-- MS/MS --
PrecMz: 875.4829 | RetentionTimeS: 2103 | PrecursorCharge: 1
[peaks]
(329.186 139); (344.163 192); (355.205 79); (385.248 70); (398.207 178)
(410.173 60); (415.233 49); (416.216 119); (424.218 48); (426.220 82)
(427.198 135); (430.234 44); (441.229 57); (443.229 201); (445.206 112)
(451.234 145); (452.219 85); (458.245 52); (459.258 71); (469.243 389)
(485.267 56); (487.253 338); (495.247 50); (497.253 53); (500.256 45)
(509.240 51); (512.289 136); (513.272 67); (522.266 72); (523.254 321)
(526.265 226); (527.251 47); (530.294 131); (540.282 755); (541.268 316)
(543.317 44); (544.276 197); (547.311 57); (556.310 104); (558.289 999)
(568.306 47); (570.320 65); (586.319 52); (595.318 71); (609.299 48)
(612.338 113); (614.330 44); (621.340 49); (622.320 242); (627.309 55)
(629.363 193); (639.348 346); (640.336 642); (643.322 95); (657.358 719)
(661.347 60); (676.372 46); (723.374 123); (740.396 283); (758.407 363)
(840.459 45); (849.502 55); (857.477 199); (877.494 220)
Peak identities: b3+ 329.186 | internal NSAA 344.163 | b4-H2O+ 398.207 | b4+ 416.216 | a5+ 459.258 | b5-H2O+ 469.243 | b5+ 487.253 | a6+ 530.294 | b6-H2O+ 540.282 | b6-NH3+ 541.268 | y6+ 547.311 | b6+ 558.289 | a7+ 629.363 | b7-H2O+ 639.348 | b7-NH3+ 640.336 | b7+ 657.358 | y7+ 661.347 | b8-H2O+ 740.396 | b8+ 758.407 | parent-H2O+ 857.477
Putative IDs:
* TLNSAAVTV (0.99)
PTMs: none | Chemical formula: C37H66N10O14 | Precursor mass error: -0.4 ppm | Explained intensity: 62% | Source protein: Nuclear receptor-binding protein (NRBP1, Q9UHY1) | Protein positions: 525-533 | Taxon: Homo sapiens | Stretches of unproven order: T1-L2

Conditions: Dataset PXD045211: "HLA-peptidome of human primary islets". The analysed material came from Homo sapiens. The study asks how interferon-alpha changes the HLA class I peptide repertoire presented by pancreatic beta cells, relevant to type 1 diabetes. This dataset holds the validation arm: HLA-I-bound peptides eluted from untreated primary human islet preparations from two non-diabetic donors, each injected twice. The sample: material: pancreatic islets; clinical group: non-diabetic donor; treatment: none (untreated); extract: HLA class I-bound peptides (W6/32 immunoprecipitation). Data were acquired on peptides that had not been treated with a protease. Acquisition was done on timsTOF SCP.